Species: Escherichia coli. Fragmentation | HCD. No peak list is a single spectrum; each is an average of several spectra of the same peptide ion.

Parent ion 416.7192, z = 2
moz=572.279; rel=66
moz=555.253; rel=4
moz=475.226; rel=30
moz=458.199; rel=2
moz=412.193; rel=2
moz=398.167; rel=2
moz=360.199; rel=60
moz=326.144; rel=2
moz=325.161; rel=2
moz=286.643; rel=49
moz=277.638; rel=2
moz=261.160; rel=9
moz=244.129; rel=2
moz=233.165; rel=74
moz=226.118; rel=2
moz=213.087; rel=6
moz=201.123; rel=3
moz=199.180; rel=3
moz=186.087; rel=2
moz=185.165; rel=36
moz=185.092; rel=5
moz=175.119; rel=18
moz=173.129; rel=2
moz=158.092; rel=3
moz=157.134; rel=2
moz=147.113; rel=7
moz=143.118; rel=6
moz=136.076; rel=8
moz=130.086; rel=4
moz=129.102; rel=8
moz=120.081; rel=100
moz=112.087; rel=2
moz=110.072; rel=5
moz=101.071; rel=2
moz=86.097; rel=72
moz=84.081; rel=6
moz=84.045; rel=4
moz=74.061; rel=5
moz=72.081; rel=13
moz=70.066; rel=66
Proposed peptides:
1. FLPDGQR (98%)
Mods: none; Calculated mass: 831.4239 Da; Taxon: Escherichia coli
Ions assigned: 175.12 is y1, 360.20 is y3, 475.23 is y4, 572.28 is y5, 286.64 is y5^2+, 261.16 is b2, 158.09 is y1-NH3, 458.20 is y4-NH3, 555.25 is y5-NH3, 277.64 is y5-H2O^2+, 233.17 is a2, 185.09 is PD-CO internal, 186.09 is GQ internal, 213.09 is PD internal, 398.17 is PDGQ internal, 70.07 is immonium P, 84.05 is immonium Q-NH3, 86.10 is immonium L/I, 101.07 is immonium Q, 112.09 is immonium R-NH3, 120.08 is immonium F